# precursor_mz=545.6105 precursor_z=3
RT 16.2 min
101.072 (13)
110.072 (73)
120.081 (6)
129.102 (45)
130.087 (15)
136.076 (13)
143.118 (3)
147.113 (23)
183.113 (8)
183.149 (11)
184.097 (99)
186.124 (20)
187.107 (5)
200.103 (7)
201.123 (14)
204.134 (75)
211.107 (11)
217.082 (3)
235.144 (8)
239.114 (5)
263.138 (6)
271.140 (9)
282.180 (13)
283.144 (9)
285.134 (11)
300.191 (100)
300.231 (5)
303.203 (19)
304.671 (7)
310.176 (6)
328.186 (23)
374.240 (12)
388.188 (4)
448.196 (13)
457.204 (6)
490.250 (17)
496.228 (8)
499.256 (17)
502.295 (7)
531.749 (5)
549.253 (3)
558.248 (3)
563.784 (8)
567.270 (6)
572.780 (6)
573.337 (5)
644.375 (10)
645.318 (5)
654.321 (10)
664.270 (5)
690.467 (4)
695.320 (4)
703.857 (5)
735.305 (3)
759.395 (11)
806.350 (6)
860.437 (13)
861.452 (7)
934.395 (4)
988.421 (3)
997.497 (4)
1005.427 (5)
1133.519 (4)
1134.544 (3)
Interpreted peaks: 147.113 y1 +K, 204.134 y2 +G, 303.203 y3 +V, 374.240 y4 +A, 502.295 y5 +Q, 573.337 y6 +A, 644.375 y7 +A, 759.395 y8 +D, 860.437 y9 +T, 997.497 y10 +H, 499.256 y10++, 572.780 y11++ +F, 654.321 y12++ +Y, 703.857 y13++ +V, 328.186 b2 +K[Succinyl]V, 388.188 b5++ +YFH, 496.228 b7++ +TD, 531.749 b8++ +A, 1133.519 b9 +A, 567.270 b9++, 129.102 y1-H2O, 130.087 y1-NH3, 186.124 y2-H2O, 187.107 y2-NH3, 490.250 y10-H2O++, 563.784 y11-H2O++, 645.318 y12-H2O++, 310.176 b2-H2O, 201.123 a1, 300.191 a2, 200.103 internal AQ, 217.082 internal TD, 235.144 internal VY-CO, 239.114 internal HT, 263.138 internal VY, 271.140 internal AAQ, 285.134 internal FH, 448.196 internal YFH, 101.072 Imm-Q, 110.072 Imm-H, 120.081 Imm-F, 136.076 Imm-Y
Proposed peptides:
  K[Succinyl]VYFHTDAAQAVGK - firm, 99%
Formula: C74H111N19O23 | Precursor mass error: -0.2 ppm | Share of listed intensity explained: 75% | Bond coverage: 13 of 13 | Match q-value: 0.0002 | Protein's organism: Mus musculus | Precursor neutral mass: 1633.810 Da | Order taken from the database: none

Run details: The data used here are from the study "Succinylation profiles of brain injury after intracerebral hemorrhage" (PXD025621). The sample was sourced from Mus musculus. Sample conditions: strain: C57BL/6; material: brain tissue; treatment: sham (saline injection); time: 3 days after surgery; extract: succinyllysine-enriched peptides. Protease: trypsin. The instrument in this experiment was Q Exactive HF; ions were fragmented by HCD.